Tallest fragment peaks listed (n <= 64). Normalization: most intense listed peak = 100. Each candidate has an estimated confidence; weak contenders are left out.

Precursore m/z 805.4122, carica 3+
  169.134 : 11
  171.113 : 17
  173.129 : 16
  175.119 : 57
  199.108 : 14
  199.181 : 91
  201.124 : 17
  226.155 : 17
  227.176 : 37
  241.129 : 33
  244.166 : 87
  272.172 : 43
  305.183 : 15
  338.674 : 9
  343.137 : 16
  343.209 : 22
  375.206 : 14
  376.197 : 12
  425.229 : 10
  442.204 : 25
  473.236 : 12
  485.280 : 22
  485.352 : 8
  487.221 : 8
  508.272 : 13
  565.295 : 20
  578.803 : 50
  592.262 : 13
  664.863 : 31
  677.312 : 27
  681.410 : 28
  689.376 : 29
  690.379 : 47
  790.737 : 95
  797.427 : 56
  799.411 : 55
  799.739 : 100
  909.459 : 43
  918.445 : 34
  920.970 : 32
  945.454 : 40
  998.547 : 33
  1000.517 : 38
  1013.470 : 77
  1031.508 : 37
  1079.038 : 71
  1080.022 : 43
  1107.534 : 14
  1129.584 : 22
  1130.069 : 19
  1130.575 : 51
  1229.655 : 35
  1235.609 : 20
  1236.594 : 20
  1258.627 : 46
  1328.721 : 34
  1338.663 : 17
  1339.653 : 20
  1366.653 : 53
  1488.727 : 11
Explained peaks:
- y1+ +R, 175.119
- y2+ +P, 272.172
- y3+ +A, 343.209
- y10++, 578.803
- y16++, 920.970
- y19++ +TSQ, 1079.038
- b8++, 473.236
- b10+ +LA, 1129.584
- b10++, 565.295
- b11+ +E, 1258.627
- b13+ +MV, 1488.727
- y8-NH3+, 909.459
- y12-H2O+, 1338.663
- y12-NH3+, 1339.653
- b2-NH3+, 241.129
- parent-H2O+++, 799.411
- parent-NH3+++, 799.739
Suggested sequence: TRTSQEELLAEMVQGQNRAPR [90%]
Mods: none | Precursor mass error: +0.6 ppm | Explained intensity: 33% | Source protein: Zinc finger CCCH domain-containing protein 14 (Zc3h14, Q8BJ05) | Location: 387-407 | Protein's organism: Mus musculus | Precursor neutral mass: 2413.215 Da | Order not fixed by the main ion series: T1-R2, T3-Q5, E6-L8, L9-A10, M12-V13, Q14-R18

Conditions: Biological source: Mus musculus. Conditions of this sample: material: nuclear extract; extract: GFP-trap immunoprecipitate. The proteins had been digested by trypsin. Fragment spectra were generated by HCD and measured on Q Exactive HF-X.